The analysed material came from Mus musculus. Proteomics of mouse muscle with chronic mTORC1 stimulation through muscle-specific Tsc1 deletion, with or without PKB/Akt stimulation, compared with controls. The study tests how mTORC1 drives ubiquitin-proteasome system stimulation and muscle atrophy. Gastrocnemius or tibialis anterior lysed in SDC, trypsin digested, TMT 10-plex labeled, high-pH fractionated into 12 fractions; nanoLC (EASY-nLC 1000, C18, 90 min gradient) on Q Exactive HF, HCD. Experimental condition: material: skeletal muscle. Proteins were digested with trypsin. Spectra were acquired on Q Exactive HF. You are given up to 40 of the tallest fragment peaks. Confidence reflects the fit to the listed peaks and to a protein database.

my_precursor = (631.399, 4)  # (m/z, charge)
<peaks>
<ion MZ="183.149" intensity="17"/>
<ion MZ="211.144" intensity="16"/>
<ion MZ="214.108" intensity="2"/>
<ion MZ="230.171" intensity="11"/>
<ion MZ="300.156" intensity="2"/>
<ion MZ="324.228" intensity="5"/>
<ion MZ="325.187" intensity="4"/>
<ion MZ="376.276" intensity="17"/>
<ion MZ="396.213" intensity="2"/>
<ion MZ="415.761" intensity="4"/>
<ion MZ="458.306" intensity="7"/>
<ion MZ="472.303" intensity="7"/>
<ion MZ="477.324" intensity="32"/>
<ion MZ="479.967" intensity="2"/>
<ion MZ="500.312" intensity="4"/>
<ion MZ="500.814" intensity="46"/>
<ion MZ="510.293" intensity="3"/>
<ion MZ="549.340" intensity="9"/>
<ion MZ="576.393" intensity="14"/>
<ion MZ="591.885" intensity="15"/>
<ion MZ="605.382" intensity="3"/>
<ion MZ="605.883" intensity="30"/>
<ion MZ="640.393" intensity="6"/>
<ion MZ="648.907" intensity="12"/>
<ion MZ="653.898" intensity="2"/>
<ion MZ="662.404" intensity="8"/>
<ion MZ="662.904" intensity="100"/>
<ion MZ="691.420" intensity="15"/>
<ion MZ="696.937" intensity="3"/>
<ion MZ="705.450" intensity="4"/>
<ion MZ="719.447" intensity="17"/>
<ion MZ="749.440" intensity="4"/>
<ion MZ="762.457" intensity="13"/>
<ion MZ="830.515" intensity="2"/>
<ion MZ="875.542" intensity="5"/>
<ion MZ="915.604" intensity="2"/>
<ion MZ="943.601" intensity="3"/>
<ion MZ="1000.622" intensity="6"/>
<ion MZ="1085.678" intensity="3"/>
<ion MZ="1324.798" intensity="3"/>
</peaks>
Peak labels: 376.276 = y1 +K[+229.1629], 477.324 = y2 +T, 576.393 = y3 +V, 691.420 = y4 +D, 762.457 = y5 +A, 875.542 = y6 +L, 1085.678 = y8 +PL, 830.515 = b4, 415.761 = b4^2+, 943.601 = b5 +L, 472.303 = b5^2+, 1000.622 = b6 +G, 500.814 = b6^2+, 549.340 = b7^2+ +P, 605.883 = b8^2+ +L, 1324.798 = b9 +N, 662.904 = b9^2+, 719.447 = b10^2+ +I, 653.898 = b9-H2O^2+, 915.604 = a5, 183.149 = internal PL-CO, 211.144 = internal PL, 300.156 = internal LAD, 324.228 = internal IPL, 325.187 = internal PLN, 510.293 = internal PLLAD, 230.171 = cleaved tag
Plausible peptides:
1) [+229.1629]-K[+229.1629]EGGLGPLNIPLLADVTK[+229.1629] - 99%
Mods: a TMT 6/10/11-plex tag on the N-terminus, a TMT 6/10/11-plex tag on K1 and a TMT 6/10/11-plex tag on K18; Cleavages seen: 13 of 17; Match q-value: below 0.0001; Protein match: Peroxiredoxin-2 (Prdx2, Q61171); Protein positions: 92-109; Species: Mus musculus